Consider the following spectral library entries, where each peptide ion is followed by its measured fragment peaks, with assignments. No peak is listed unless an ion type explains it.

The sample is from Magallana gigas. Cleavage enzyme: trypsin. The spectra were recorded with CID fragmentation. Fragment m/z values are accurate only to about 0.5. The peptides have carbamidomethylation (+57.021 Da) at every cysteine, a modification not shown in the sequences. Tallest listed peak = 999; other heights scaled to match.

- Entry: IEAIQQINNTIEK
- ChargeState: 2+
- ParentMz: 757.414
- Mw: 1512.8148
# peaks
243.2/156 (b2)
314.2/366 (b3)
399.3/155 (a4)
427.4/121 (b4)
490.3/243 (y4)
527.3/120 (a5)
544.5/169 (y9²⁺)
555.3/159 (b5)
604.4/228 (y5)
636.3/198 (y11²⁺)
666.4/122 (b6-NH3)
683.4/327 (b6)
684.3/141 (b6 M+1)
701.4/150 (y6-NH3 or y12²⁺)
718.4/916 (y6)
719.4/260 (y6 M+1)
748.1/427 (precursor-H2O²⁺)
779.5/96 (b7-NH3)
796.3/436 (b7)
797.4/107 (b7 M+1)
831.5/734 (y7)
832.5/222 (y7 M+1)
910.4/126 (b8)
959.5/813 (y8)
960.5/347 (y8 M+1)
1024.4/108 (b9)
1070.5/247 (y9-NH3)
1071.5/116 (y9-NH3 M+1)
1087.5/999 (y9)
1088.5/484 (y9 M+1)
1200.6/174 (y10)
1201.7/125 (y10 M+1)
1221.7/97 (b11-NH3)
1238.6/116 (b11)
1271.6/222 (y11)
1367.8/129 (b12)
1368.7/130 (b12 M+1)
//
Probability: 0.99

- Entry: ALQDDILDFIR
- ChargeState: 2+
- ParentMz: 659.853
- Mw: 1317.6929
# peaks
288.3/112 (y2)
400.3/61 (a4)
435.3/334 (y3)
543.2/141 (b5)
550.3/576 (y4)
551.3/71 (y4 M+1)
558.8/377 (y9-H2O²⁺)
567.8/999 (y9²⁺)
624.5/163 (y10²⁺)
628.3/86 (a6)
638.4/183 (b6-H2O)
646.3/65 (y5-NH3)
651.1/326 (precursor-H2O²⁺)
758.6/73 (y6-H2O)
769.4/277 (b7)
776.5/175 (y6)
884.4/142 (b8)
891.5/190 (y7)
1006.5/459 (y8)
1007.5/88 (y8 M+1)
1031.5/124 (b9)
1134.5/148 (y9)
1144.5/206 (b10)
1145.6/93 (b10 M+1)
//
Probability: 0.99

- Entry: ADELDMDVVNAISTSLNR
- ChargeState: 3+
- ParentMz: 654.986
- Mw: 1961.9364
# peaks
402.4/200 (y3)
489.3/397 (y4)
544.3/198 (b5)
587.4/753 (y11²⁺ or b11²⁺)
590.3/376 (y5)
591.4/181 (y5 M+1)
675.4/197 (b6)
677.5/999 (y6)
678.5/287 (y6 M+1)
687.5/284 (b13²⁺)
710.3/216 (y13²⁺)
768.0/270 (y14²⁺)
781.6/362 (b15²⁺)
790.5/462 (y7)
791.7/193 (y7 M+1)
889.2/432 (y16²⁺ or b8)
1173.5/427 (b11)
//
Probability: 0.99